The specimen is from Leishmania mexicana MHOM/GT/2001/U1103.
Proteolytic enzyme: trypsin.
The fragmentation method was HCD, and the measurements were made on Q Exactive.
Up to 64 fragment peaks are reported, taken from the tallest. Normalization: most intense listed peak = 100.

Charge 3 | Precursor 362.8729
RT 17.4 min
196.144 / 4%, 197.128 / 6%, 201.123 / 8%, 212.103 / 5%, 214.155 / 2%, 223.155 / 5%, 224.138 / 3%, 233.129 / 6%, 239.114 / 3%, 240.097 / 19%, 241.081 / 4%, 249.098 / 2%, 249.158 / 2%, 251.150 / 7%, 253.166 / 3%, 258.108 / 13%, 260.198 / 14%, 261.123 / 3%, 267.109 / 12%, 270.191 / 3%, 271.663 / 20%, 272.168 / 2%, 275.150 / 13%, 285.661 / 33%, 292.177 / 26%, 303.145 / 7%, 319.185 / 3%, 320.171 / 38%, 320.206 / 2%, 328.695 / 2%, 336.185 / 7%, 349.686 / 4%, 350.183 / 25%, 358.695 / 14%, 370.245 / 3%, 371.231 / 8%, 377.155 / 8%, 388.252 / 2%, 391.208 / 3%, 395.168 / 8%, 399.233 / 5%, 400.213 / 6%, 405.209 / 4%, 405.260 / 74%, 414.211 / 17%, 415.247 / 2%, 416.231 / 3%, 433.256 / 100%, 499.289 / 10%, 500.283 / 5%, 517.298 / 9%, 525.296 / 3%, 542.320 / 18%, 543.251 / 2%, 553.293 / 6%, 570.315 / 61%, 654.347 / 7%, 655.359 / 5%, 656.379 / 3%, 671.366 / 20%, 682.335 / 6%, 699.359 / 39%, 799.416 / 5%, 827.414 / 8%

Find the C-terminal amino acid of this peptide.
Lysine (K).

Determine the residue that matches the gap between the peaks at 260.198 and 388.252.
The distance between the peaks is 128.054, which fits the residue mass of glutamine (Q), 128.059.

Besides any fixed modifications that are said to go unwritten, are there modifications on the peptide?
No, none to report.

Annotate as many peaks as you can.
260.198 y2 +LK; 388.252 y3 +Q; 517.298 y4 +E; 320.171 b2 +RY; 433.256 b3 +L; 570.315 b4 +H; 285.661 b4²⁺; 699.359 b5 +E; 350.183 b5²⁺; 827.414 b6 +Q; 414.211 b6²⁺; 370.245 y3-H2O; 371.231 y3-NH3; 499.289 y4-H2O; 303.145 b2-NH3; 415.247 b3-H2O; 416.231 b3-NH3; 553.293 b4-NH3; 682.335 b5-NH3; 405.209 b6-H2O²⁺; 292.177 a2; 405.260 a3; 542.320 a4; 671.366 a5; 799.416 a6; 223.155 internal LH-CO; 239.114 internal HE-CO; 240.097 internal EQ-H2O; 249.098 internal HE-H2O; 251.150 internal LH; 258.108 internal EQ; 267.109 internal HE; 377.155 internal HEQ-H2O; 395.168 internal HEQ

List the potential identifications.
RYLHEQLK
Probability: 98%

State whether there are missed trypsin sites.
1 in total, after R1.